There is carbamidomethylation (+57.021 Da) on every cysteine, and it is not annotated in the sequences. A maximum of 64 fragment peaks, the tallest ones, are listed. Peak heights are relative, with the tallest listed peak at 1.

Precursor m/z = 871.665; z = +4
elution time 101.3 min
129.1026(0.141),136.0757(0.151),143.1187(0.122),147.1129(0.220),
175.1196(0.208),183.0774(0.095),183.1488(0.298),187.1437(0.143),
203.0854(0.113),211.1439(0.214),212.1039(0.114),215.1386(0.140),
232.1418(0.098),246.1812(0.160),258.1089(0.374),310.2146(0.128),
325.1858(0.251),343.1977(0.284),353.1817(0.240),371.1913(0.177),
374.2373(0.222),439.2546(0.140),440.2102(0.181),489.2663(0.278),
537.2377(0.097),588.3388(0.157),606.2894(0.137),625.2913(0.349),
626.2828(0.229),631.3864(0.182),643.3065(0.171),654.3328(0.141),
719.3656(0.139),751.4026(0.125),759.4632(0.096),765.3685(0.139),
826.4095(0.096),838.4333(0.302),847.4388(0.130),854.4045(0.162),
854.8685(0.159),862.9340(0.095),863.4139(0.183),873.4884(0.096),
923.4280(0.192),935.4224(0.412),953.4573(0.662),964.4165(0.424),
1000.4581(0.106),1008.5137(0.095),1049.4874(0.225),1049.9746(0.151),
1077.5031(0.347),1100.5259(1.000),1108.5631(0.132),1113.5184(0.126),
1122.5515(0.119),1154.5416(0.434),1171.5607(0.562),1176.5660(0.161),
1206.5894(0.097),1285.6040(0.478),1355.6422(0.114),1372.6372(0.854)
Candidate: YAALCQEAGIVPIVEPECLM[Oxidation]DGKPGDHNIDR
Assignment confidence: 0.90
Runners-up: none in contention
Matched intensity: 20%; Backbone bonds with an ion: 9 of 30; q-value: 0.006; Observed mass: 3482.631 Da
Peak identities: 136.0757 -> immonium Y | 175.1196 -> y1 | 654.3328 -> y5 | 923.4280 -> y8 | 935.4224 -> y16^2 | 964.4165 -> b9 | 1049.4874 -> y18^2 | 1077.5031 -> b10 | 1108.5631 -> y10 | 1154.5416 -> y20^2 | 1176.5660 -> b11

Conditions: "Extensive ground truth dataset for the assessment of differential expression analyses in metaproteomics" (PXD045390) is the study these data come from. Enzymatic digestion was performed using trypsin. Fragmentation: HCD; instrument: Orbitrap Exploris 480.